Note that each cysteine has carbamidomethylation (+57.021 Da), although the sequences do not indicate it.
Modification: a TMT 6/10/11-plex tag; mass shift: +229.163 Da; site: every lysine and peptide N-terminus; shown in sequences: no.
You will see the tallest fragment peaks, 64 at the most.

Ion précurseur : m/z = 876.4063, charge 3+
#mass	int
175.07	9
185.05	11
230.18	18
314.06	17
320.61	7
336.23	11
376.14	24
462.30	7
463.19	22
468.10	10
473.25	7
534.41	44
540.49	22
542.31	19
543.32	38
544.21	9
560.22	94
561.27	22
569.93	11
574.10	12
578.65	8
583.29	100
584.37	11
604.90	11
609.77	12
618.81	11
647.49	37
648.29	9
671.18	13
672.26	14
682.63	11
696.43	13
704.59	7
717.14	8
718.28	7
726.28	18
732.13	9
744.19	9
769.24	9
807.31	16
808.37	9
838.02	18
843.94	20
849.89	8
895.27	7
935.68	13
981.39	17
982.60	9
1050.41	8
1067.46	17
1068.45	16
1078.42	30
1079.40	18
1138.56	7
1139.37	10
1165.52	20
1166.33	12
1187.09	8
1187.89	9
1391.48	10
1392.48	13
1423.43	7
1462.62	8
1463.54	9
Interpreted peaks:
| m/z | ion |
|---|---|
| 376.14 | y1 +K |
| 463.19 | y2 +S |
| 560.22 | y3 +P |
| 807.31 | y5 +CS |
| 981.39 | y7 +SS |
| 1078.42 | y8 +P |
| 1165.52 | y9 +S |
| 1391.48 | y11 +PE |
| 696.43 | y11(2+) |
| 838.02 | y14(2+) +PDA |
| 473.25 | b2 +SR |
| 320.61 | b3(2+) +S[+79.9663] |
| 769.24 | b4 +E |
| 1050.41 | b7 +PSP |
| 543.32 | y3-17 |
| 671.18 | b4-98 |
| 336.23 | b4-98(2+) |
| 1067.46 | b8-98 |
| 534.41 | b8-98(2+) |
| 1138.56 | b9-98 |
| 569.93 | b9-98(2+) |
| 726.28 | b12-98(2+) |
| 542.31 | b3-98 or y3-18 |
| 583.29 | b8(2+) or y9(2+) |
| 618.81 | b9(2+) or b10-98(2+) |
| 647.49 | y10(2+) or y4 |
| 732.13 | y12(2+) or b11(2+) |
| 843.94 | p-98(3+) |
| 544.21 | y3-17+i |
| 561.27 | y3+i |
| 808.37 | y5+i |
| 1079.40 | y8+i |
| 1166.33 | y9+i |
Best candidate: SRS[+79.9663]EPSPDAPESPSSCSPSK (uncertain, 50%); SRSEPS[+79.9663]PDAPESPSSCSPSK (outside chance, 35%); S[+79.9663]RSEPSPDAPESPSSCSPSK (outside chance, 10%)
These differ only in where the modification sits.
From protein: NHS-like protein 1 (NHSL1, Q5SYE7); Neutral mass: 2626.197 Da

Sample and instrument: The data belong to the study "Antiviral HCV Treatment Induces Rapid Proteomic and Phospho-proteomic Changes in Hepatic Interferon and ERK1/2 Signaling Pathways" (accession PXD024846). Source species: Homo sapiens. Instrument: Orbitrap Fusion. Fragment masses are of low resolution, good to about 0.5 m/z.